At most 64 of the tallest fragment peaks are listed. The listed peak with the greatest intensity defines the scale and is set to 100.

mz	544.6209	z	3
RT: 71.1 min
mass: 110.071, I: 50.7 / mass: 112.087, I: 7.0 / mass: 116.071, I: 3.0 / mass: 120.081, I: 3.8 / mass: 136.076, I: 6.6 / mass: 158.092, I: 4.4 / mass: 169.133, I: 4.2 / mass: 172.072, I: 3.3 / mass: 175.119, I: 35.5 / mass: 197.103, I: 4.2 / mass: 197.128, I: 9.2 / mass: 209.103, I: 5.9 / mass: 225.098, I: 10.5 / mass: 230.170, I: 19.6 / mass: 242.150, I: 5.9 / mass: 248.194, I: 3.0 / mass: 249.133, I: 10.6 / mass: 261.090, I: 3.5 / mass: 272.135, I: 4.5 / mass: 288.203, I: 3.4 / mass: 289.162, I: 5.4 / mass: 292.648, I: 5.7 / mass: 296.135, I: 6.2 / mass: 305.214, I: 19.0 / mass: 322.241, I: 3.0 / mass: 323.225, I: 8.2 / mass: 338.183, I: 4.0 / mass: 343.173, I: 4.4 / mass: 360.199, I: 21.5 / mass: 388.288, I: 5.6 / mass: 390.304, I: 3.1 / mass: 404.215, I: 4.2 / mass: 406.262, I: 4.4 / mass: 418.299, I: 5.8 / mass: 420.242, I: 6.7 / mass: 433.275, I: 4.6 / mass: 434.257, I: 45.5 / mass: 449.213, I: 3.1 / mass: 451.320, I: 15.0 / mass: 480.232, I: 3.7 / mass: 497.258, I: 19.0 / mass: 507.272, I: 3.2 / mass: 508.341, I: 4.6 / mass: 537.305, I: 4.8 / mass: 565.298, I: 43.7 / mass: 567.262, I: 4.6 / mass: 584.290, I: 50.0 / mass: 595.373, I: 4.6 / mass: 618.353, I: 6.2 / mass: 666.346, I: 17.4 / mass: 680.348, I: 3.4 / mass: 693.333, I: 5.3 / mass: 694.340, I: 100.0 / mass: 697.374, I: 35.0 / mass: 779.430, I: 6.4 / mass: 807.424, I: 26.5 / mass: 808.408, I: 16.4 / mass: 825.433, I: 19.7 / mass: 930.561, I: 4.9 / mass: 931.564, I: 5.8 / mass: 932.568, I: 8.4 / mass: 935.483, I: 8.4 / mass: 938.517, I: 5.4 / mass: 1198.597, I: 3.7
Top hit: (tmtpro)-EMEIQLSHANR
Confidence in the match: secure
Mods: a TMTpro tag on the N-terminus
Calculated monoisotopic mass: 1630.8422 Da
Share of listed intensity explained: 80%
Backbone bonds with an ion: 10 of 10
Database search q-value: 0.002
Ion assignments: y1 +R = 175.119; y2 +N = 289.162; y3 +A = 360.199; y4 +H = 497.258; y4++ = 249.133; y5 +S = 584.290; y5++ = 292.648; y6 +L = 697.374; y7 +Q = 825.433; y8 +I = 938.517; y10 +ME = 1198.597; b1 +(tmtpro)-E = 434.257; b2 +M = 565.298; b3 +E = 694.340; b4 +I = 807.424; b5 +Q = 935.483; y1-NH3 = 158.092; y2-NH3 = 272.135; y3-NH3 = 343.173; y4-NH3 = 480.232; y5-NH3 = 567.262; y6-NH3 = 680.348; y7-NH3 = 808.408; y7-H2O++ = 404.215; a1 = 406.262; a2 = 537.305; a3 = 666.346; a4 = 779.430; internal-SH-CO = 197.103; internal-HA = 209.103; internal-SH = 225.098; internal-IQ = 242.150; internal-ME = 261.090; internal-SHA = 296.135; internal-LSH = 338.183; Imm-H = 110.071; Imm-R-NH3 = 112.087; tag ion = 305.214

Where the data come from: Derived from Homo sapiens. The peptides come from proteins digested with trypsin. Instrument and fragmentation method: Orbitrap Exploris 480, HCD.